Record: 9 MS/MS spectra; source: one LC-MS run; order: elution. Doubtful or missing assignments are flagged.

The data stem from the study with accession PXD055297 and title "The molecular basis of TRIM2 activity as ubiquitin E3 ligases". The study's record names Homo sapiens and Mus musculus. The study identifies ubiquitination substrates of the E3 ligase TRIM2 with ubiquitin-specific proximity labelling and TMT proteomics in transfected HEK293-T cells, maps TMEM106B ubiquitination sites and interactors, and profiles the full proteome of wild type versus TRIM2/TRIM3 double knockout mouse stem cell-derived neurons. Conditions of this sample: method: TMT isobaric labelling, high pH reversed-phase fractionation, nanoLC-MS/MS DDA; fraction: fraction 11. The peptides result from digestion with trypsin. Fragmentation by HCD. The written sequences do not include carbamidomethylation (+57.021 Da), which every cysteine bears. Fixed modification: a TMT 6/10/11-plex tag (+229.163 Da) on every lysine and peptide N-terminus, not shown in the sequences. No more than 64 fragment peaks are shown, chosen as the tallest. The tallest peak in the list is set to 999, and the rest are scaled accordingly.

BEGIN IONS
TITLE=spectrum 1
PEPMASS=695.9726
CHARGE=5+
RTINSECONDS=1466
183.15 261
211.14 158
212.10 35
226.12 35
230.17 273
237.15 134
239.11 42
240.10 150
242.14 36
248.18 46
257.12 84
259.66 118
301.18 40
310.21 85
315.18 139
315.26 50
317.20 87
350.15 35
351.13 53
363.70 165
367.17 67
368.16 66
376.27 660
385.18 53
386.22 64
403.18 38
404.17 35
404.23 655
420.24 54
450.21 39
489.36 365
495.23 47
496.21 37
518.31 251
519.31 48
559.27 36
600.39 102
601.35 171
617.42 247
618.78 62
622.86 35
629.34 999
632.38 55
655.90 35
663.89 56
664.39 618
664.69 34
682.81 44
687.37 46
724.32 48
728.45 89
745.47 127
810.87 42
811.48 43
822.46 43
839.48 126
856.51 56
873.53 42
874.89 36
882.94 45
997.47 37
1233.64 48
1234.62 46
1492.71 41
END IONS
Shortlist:
1) SSPQPLVATPSQHHHQQQQQQQQQIK selected as M+1 (85%)
Intensity explained: 62%
Matched peaks: 376.27 = y1 | 489.36 = y2 | 617.42 = y3 | 745.47 = y4 | 873.53 = y5 | 317.20 = b1 | 404.23 = b2 | 629.34 = b4 | 839.48 = b6 | 600.39 = y3-17 | 728.45 = y4-17 | 856.51 = y5-17 | 386.22 = b2-18 | 822.46 = b6-17 | 601.35 = a4 | 183.15 = internal PL-28 | 211.14 = internal PL | 226.12 = internal PQ | 257.12 = internal QQ | 310.21 = internal PLV | 385.18 = internal QQQ | 403.18 = internal QHH | 450.21 = internal PSQH | 724.32 = internal PSQHHH | 230.17 = whole tag

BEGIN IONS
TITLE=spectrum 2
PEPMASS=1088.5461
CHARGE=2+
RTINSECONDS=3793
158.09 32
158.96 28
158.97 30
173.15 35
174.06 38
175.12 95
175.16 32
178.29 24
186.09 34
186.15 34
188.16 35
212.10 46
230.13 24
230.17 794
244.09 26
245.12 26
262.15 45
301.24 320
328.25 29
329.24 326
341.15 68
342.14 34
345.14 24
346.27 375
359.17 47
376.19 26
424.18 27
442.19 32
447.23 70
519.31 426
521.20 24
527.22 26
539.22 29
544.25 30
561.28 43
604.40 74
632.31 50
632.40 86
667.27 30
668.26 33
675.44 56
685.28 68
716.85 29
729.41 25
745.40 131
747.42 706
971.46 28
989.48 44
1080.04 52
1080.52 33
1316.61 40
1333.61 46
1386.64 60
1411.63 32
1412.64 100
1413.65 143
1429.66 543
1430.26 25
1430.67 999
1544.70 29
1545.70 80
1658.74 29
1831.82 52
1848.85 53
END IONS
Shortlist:
1) VW[Trp->Kynurenin]LDPNETNEIANANSR (90%)
Precursor error: +0.8 ppm; Intensity explained: 65%
Matched peaks: 175.12 = y1 | 262.15 = y2 | 376.19 = y3 | 447.23 = y4 | 561.28 = y5 | 632.31 = y6 | 745.40 = y7 | 1429.66 = y13 | 1544.70 = y14 | 329.24 = b1 | 519.31 = b2 | 632.40 = b3 | 747.42 = b4 | 158.09 = y1-17 | 245.12 = y2-17 | 359.17 = y3-17 | 544.25 = y5-17 | 971.46 = y9-17 | 1412.64 = y13-17 | 729.41 = b4-18 | 301.24 = a1 | 604.40 = a3 | 1080.04 = precursor-17^2+ | 186.09 = internal AN | 212.10 = internal PN | 244.09 = internal NE | 341.15 = internal PNE | 345.14 = internal NET | 442.19 = internal PNET | 685.28 = internal PNETNE | 230.17 = whole tag | 1413.65 = y13-17 13C

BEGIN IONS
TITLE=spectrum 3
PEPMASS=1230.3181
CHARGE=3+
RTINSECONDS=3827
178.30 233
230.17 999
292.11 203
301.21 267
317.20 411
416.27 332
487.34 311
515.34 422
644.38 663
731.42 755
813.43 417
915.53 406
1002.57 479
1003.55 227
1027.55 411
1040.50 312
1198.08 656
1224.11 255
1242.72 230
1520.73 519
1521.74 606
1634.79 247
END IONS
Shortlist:
1) SVVESIASPAAPNKEDIPPSAENANSTTLYR selected as M+2 (75%)
2) SVVESIASPAAPNKEDIPPSAENAN[Deamidated]STTLYR selected as M+1 (5%)
3) SVVESIASPAAPNKEDIPPSAEN[Deamidated]ANSTTLYR selected as M+1 (5%)
Matched peaks (first sequence): 1520.73 = y14 | 317.20 = b1 | 416.27 = b2 | 515.34 = b3 | 644.38 = b4 | 731.42 = b5 | 915.53 = b7 | 1002.57 = b8 | 1027.55 = b16^2+ | 487.34 = a3 | 813.43 = internal PNKED | 230.17 = whole tag | 1521.74 = y14 13C

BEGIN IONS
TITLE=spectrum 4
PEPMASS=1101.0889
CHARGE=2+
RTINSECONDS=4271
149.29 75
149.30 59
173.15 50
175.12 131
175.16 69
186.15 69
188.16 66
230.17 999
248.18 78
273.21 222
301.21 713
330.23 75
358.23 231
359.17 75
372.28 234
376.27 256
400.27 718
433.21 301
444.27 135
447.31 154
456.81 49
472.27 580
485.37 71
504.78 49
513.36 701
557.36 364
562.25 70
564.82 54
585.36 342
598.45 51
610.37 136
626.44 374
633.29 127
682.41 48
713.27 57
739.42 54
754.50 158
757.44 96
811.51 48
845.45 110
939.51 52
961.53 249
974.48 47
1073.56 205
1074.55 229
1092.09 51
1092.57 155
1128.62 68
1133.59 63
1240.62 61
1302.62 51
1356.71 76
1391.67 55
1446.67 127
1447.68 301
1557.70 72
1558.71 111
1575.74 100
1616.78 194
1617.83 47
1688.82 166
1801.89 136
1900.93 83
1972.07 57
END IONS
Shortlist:
1) AVLLQGSN[Deamidated]DVELVAEGNSR (55%)
2) AVILQGSN[Deamidated]DVELVAEGNSR (25%)
Matched peaks (first sequence): 175.12 = y1 | 433.21 = y4 | 562.25 = y5 | 633.29 = y6 | 845.45 = y8 | 974.48 = y9 | 1073.56 = y10 | 1447.68 = y14 | 1688.82 = y16 | 1801.89 = y17 | 301.21 = b1 | 400.27 = b2 | 513.36 = b3 | 626.44 = b4 | 754.50 = b5 | 811.51 = b6 | 1356.71 = b11 | 359.17 = y3-17 | 1557.70 = y15-18 | 1558.71 = y15-17 | 273.21 = a1 | 372.28 = a2 | 485.37 = a3 | 598.45 = a4 | 1092.09 = precursor-18^2+ | 1092.57 = precursor-17^2+ | 230.17 = whole tag | 1074.55 = y10 13C

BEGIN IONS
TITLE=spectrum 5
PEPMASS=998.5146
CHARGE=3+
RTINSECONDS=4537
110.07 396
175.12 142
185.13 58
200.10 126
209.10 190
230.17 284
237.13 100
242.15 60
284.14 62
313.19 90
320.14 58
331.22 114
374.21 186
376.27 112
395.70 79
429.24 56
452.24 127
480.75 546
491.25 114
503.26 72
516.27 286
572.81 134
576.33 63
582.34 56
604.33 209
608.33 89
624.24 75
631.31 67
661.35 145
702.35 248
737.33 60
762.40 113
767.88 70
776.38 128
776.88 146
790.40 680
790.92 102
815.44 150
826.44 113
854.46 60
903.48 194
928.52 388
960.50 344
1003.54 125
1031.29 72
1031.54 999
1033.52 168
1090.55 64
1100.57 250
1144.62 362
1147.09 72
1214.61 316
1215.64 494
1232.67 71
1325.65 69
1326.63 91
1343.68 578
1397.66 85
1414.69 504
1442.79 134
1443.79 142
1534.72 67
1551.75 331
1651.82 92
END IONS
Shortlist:
1) TCLGELGAIAQVHAENGDIIAQEQAR (99%)
Precursor error: -0.7 ppm; Intensity explained: 71%; Cleavage: one end was not made by the enzyme
Matched peaks: 175.12 = y1 | 374.21 = y3 | 503.26 = y4 | 631.31 = y5 | 702.35 = y6 | 815.44 = y7 | 928.52 = y8 | 1100.57 = y10 | 1214.61 = y11 | 1414.69 = y13 | 1551.75 = y14 | 776.38 = y14^2+ | 331.22 = b1 | 491.25 = b2 | 604.33 = b3 | 661.35 = b4 | 790.40 = b5 | 903.48 = b6 | 960.50 = b7 | 1031.54 = b8 | 1144.62 = b9 | 1442.79 = b12 | 1033.52 = b18^2+ | 1325.65 = y12-18 | 1326.63 = y12-17 | 1397.66 = y13-17 | 1534.72 = y14-17 | 576.33 = a3 | 762.40 = a5 | 1003.54 = a8 | 185.13 = internal AI | 200.10 = internal AQ | 209.10 = internal HA | 237.13 = internal VH | 242.15 = internal LGA | 313.19 = internal IAQ | 110.07 = Imm-H | 230.17 = whole tag | 776.88 = y14^2+ 13C | 1443.79 = b12 13C

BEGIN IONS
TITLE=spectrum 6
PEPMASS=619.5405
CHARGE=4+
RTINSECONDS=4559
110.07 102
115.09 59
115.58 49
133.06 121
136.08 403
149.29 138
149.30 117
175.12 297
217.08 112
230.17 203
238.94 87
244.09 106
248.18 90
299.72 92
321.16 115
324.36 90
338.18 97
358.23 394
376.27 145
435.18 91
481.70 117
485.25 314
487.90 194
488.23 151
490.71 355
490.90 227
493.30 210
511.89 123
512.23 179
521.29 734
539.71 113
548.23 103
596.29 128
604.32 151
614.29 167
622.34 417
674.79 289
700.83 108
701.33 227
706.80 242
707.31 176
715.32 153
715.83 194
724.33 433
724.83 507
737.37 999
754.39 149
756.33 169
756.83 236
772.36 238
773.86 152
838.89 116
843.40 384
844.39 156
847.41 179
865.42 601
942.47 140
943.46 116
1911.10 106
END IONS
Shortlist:
1) AGYTDQVVIGM[Oxidation]DVAASEFYR plus a calcium ion in place of two protons (+37.947 Da), site not determined (90%)
Matched peaks: 175.12 = y1 | 338.18 = y2 | 485.25 = y3 | 614.29 = y4 | 701.33 = y5 | 772.36 = y6 | 843.40 = y7 | 942.47 = y8 | 548.23 = y9^2+ | 706.80 = y12^2+ | 756.33 = y13^2+ | 358.23 = b2 | 521.29 = b3 | 622.34 = b4 | 737.37 = b5 | 865.42 = b6 | 321.16 = y2-17 | 596.29 = y4-18 | 539.71 = y9-17^2+ | 674.79 = y12-64^2+ | 724.33 = y13-64^2+ | 604.32 = b4-18 | 847.41 = b6-18 | 493.30 = a3 | 217.08 = internal TD | 244.09 = internal DQ | 435.18 = internal ASEF | 136.08 = Imm-Y | 230.17 = whole tag | 724.83 = y13-64^2+ 13C | 756.83 = y13^2+ 13C

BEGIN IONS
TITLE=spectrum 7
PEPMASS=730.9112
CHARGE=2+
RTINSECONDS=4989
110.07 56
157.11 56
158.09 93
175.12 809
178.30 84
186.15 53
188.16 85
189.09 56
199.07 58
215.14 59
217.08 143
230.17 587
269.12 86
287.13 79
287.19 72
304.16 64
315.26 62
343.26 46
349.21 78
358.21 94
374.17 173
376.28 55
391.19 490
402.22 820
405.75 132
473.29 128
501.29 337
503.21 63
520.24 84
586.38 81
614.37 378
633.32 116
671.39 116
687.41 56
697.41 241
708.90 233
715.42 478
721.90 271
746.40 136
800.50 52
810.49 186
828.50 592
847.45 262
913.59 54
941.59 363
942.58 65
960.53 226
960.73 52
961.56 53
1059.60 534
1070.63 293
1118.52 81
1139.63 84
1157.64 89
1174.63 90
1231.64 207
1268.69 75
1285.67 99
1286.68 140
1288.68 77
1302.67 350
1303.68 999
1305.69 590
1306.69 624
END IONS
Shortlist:
1) GDVLTLLESER (99%)
Precursor error: -0.5 ppm; Intensity explained: 64%; Cleavage: one end was not made by the enzyme
Matched peaks: 175.12 = y1 | 304.16 = y2 | 391.19 = y3 | 520.24 = y4 | 633.32 = y5 | 746.40 = y6 | 847.45 = y7 | 960.53 = y8 | 1059.60 = y9 | 1174.63 = y10 | 287.19 = b1 | 402.22 = b2 | 501.29 = b3 | 614.37 = b4 | 715.42 = b5 | 828.50 = b6 | 941.59 = b7 | 1070.63 = b8 | 157.11 = y1-18 | 158.09 = y1-17 | 287.13 = y2-17 | 374.17 = y3-17 | 503.21 = y4-17 | 697.41 = b5-18 | 810.49 = b6-18 | 1268.69 = b10-18 | 473.29 = a3 | 586.38 = a4 | 800.50 = a6 | 913.59 = a7 | 721.90 = precursor-18^2+ | 189.09 = internal ES-28 | 199.07 = internal ES-18 | 215.14 = internal LT | 217.08 = internal ES | 230.17 = whole tag

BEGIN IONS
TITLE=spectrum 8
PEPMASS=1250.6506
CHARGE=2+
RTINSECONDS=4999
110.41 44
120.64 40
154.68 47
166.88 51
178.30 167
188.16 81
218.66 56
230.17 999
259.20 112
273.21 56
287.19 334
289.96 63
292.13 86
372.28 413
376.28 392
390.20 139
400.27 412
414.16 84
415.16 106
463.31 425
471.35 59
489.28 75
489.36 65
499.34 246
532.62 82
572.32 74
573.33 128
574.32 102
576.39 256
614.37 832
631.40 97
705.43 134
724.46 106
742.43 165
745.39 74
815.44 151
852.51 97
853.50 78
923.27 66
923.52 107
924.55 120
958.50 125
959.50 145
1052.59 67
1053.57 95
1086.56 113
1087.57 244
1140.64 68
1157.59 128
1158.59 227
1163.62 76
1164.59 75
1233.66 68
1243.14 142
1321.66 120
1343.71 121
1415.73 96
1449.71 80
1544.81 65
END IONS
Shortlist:
1) GIVDQSQ[Deamidated]QAYQEAFEISK (90%)
Precursor error: -1.3 ppm; Intensity explained: 63%
Matched peaks: 376.28 = y1 | 463.31 = y2 | 576.39 = y3 | 705.43 = y4 | 852.51 = y5 | 1052.59 = y7 | 1343.71 = y9 | 287.19 = b1 | 400.27 = b2 | 499.34 = b3 | 614.37 = b4 | 742.43 = b5 | 958.50 = b7 | 1086.56 = b8 | 1157.59 = b9 | 1163.62 = y8-17 | 259.20 = a1 | 372.28 = a2 | 471.35 = a3 | 292.13 = internal YQ | 390.20 = internal FEI | 230.17 = whole tag | 959.50 = b7 13C

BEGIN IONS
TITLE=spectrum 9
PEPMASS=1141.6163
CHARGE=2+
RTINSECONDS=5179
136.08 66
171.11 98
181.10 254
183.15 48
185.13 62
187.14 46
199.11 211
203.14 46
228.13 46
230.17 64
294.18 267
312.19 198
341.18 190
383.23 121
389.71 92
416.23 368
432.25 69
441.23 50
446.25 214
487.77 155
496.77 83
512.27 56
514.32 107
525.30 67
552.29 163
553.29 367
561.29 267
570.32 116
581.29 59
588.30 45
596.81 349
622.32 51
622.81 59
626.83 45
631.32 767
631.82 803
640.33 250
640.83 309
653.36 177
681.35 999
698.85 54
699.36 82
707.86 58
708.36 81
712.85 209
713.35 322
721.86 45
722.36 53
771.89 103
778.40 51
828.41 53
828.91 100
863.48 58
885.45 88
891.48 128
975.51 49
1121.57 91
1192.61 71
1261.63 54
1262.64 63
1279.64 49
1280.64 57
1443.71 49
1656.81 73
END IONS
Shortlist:
1) ADHQPLTEASYVNLPTIAL (99%)
Precursor error: +1.0 ppm; Intensity explained: 77%; Cleavage: one end was not made by the enzyme
Matched peaks: 203.14 = y2 | 514.32 = y5 | 416.23 = b2 | 553.29 = b3 | 681.35 = b4 | 778.40 = b5 | 891.48 = b6 | 1121.57 = b8 | 1192.61 = b9 | 596.81 = b9^2+ | 1279.64 = b10 | 640.33 = b10^2+ | 721.86 = b11^2+ | 828.41 = b13^2+ | 185.13 = y2-18 | 975.51 = b7-17 | 588.30 = b9-17^2+ | 1261.63 = b10-18 | 631.32 = b10-18^2+ | 712.85 = b11-18^2+ | 525.30 = a3 | 653.36 = a4 | 171.11 = internal PT-28 | 181.10 = internal PT-18 | 199.11 = internal PT | 228.13 = internal NL | 294.18 = internal PLT-18 | 312.19 = internal PLT | 383.23 = internal PTIA | 441.23 = internal PLTE | 512.27 = internal PLTEA | 136.08 = Imm-Y | 230.17 = whole tag | 631.82 = b10-18^2+ 13C | 640.83 = b10^2+ 13C | 713.35 = b11-18^2+ 13C | 722.36 = b11^2+ 13C | 828.91 = b13^2+ 13C | 1262.64 = b10-18 13C | 1280.64 = b10 13C